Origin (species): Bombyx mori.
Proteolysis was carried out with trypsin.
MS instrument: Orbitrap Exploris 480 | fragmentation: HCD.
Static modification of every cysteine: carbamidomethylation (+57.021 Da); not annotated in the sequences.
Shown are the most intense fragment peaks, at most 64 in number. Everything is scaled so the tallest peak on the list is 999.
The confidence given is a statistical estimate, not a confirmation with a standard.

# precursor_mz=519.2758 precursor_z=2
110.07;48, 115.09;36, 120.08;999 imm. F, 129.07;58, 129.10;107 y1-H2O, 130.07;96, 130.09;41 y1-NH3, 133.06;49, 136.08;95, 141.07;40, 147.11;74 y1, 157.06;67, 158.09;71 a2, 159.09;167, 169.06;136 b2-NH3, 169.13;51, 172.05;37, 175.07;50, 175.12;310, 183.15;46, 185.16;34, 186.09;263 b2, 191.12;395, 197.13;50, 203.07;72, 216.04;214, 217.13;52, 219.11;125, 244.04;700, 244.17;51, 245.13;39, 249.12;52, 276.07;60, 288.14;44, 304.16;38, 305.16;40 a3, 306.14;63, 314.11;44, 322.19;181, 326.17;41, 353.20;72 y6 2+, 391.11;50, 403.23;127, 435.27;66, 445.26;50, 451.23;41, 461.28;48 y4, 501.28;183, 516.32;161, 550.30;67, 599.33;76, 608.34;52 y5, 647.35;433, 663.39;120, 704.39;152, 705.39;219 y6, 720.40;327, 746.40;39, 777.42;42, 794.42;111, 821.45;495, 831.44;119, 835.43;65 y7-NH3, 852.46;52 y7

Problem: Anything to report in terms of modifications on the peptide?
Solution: No modification to report.

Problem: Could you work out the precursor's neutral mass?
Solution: Mass (neutral) 1036.537 Da, computed as (m/z − 1.00728) × 2.

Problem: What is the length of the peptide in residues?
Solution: The peptide has 9 residues.

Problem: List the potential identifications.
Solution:
- GQFPFSNLK, 99%

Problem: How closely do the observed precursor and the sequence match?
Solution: Calculated m/z 519.2744 implies an error of +2.8 ppm.

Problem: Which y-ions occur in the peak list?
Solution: y1, y4, y5, y6 and y7.